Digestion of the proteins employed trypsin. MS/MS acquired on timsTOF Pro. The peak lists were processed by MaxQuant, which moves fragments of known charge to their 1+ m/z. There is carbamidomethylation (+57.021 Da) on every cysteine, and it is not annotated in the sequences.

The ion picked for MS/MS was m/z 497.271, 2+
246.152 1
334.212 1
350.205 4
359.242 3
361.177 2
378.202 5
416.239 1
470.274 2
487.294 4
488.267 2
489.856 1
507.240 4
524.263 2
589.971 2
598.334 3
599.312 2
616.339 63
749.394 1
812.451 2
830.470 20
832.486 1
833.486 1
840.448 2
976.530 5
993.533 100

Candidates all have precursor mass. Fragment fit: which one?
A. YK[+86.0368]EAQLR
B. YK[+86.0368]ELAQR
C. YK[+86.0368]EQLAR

C
b and y ions that find a matching peak: 5 for A, 5 for B and 7 for C.

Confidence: probable
Fragment ions: 246.15 [y2], 359.24 [y3], 487.29 [y4], 616.34 [y5], 830.47 [y6], 378.20 [b2], 507.24 [b3], 470.27 [y4-NH3], 598.33 [y5-H2O], 599.31 [y5-NH3], 812.45 [y6-H2O], 361.18 [b2-NH3], 350.21 [a2], 488.27 [parent-H2O(2+)], 993.53 [parent]